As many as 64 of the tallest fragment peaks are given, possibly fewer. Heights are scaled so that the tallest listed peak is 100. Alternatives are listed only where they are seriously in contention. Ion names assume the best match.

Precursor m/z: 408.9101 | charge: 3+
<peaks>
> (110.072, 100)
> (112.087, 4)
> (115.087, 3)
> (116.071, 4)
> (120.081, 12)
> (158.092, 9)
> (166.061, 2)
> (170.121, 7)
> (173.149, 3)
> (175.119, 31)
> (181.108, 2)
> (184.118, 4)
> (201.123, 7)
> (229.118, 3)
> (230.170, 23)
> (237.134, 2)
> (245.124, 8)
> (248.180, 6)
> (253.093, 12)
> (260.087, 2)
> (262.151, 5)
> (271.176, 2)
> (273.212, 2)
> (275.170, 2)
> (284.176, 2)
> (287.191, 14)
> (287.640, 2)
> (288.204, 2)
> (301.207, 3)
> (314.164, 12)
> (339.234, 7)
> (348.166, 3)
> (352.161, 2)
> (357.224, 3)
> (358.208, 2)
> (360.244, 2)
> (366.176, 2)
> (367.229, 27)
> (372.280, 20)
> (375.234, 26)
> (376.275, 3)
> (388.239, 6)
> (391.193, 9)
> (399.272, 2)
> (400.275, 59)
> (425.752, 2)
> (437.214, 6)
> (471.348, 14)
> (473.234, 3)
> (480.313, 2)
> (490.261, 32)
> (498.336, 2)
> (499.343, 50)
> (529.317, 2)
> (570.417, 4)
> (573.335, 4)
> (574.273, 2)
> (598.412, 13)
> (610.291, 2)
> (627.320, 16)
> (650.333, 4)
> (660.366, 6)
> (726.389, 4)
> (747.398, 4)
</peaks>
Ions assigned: Imm-H (110.072); Imm-R-NH3 (112.087); y1-NH3 (158.092); y1 (175.119); internal LS (201.123); internal DL (229.118); cleaved tag (230.170); internal VH (237.134); y2-NH3 (245.124); internal HD (253.093); y2 (262.151); b1 (287.191); y5(2+) (314.164); internal VHD (352.161); y3-H2O (357.224); y3-NH3 (358.208); internal HDL (366.176); a2 (372.280); y3 (375.234); b2 (400.275); b6(2+) (425.752); a3 (471.348); y4-NH3 (473.234); y4 (490.261); b3 (499.343); a4 (570.417); b4 (598.412); y5-NH3 (610.291); y5 (627.320); y6 (726.389)
Putative IDs:
1. [+229.1629]-GLVVHDLSR (prob. 0.99)
Mods: a TMT 6/10/11-plex tag on the N-terminus
Monoisotopic mass: 1223.7189 Da
Error: -8.5 ppm
Intensity explained: 76%
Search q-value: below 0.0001
Protein match: Obscurin (OBSCN, A0A9L0SKN7)
Species: Equus caballus
Precursor neutral mass: 1223.708 Da
Order not shown by the fragments: none

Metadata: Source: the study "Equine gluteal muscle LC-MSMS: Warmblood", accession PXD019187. Taxon: Equus caballus. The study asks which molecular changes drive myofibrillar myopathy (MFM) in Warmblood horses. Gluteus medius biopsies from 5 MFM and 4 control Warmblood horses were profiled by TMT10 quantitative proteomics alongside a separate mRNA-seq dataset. Experimental condition: strain: Warmblood; material: gluteus medius muscle; mixed groups: myofibrillar myopathy and control horses in one TMT10 set; extract: RIPA buffer protein extract, tryptic peptides. Proteins were subjected to digestion with trypsin. Note that the instrument was Q Exactive HF.